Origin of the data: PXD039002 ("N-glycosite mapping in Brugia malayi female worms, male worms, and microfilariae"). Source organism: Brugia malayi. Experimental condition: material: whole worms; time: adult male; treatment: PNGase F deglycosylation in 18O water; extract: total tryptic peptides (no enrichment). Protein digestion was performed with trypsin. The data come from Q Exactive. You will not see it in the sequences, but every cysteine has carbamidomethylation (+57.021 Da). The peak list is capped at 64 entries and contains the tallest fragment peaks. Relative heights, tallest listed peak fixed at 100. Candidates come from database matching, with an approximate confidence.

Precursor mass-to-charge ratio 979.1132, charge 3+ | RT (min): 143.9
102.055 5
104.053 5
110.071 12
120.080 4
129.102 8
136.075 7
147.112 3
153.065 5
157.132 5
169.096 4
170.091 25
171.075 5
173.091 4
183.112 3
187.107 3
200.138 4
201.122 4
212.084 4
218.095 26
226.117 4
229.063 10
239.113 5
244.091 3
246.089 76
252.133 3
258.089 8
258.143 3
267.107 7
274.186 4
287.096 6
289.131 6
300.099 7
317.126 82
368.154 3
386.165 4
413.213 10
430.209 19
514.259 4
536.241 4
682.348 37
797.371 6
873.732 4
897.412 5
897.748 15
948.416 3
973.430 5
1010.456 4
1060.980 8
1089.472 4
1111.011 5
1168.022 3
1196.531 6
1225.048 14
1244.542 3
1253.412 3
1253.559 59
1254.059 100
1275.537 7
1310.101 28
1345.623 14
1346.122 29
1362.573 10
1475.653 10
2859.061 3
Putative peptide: NMAIGGGDVTSTENILSGEYEDPATHEK
P(correct): 99%
Elemental formula: C122H191N33O49S
Calculated monoisotopic mass: 2934.3189 Da
Matched intensity: 88%
Bonds covered: 17 of 27
From protein: Calcium-transporting ATPase (Bma-mca-3, A0A0J9XRD9)
Residues: 1047-1074
Organism: Brugia malayi
Observed mass: 2934.318 Da
Order taken from the database: N1-M2, D8-V9, S11-I15, G18-E19, Y20-E21, P23-A24, H26-E27
Interpreted peaks: 102.055: imm. E; 104.053: imm. M; 110.071: imm. H; 129.102: y1-H2O; 136.075: imm. Y; 147.112: y1; 169.096: PA internal; 173.091: AT internal; 183.112: VT-H2O internal; 201.122: VT internal; 218.095: a2; 229.063: b2-NH3; 239.113: TH internal; 244.091: EN internal; 246.089: b2; 258.143: y2-H2O; 267.107: HE internal; 287.096: GGGD internal; 289.131: a3; 300.099: b3-NH3; 317.126: b3; 368.154: THE internal; 413.213: y3; 430.209: b4; 514.259: y4; 536.241: y9-H2O^2+; 682.348: y6; 797.371: y7; 873.732: y25^3+; 897.412: y26^3+; 897.748: y26^3+ iso1; 973.430: prec-NH3^3+; 1010.456: y18^2+; 1060.980: y19^2+; 1089.472: y9; 1168.022: y21^2+; 1196.531: y22^2+; 1225.048: y23^2+; 1244.542: y24-H2O^2+; 1253.559: y24^2+; 1254.059: y24^2+ iso1; 1275.537: y11; 1310.101: y25^2+; 1345.623: y26^2+; 1346.122: y26^2+ iso1; 1362.573: y12; 1475.653: y13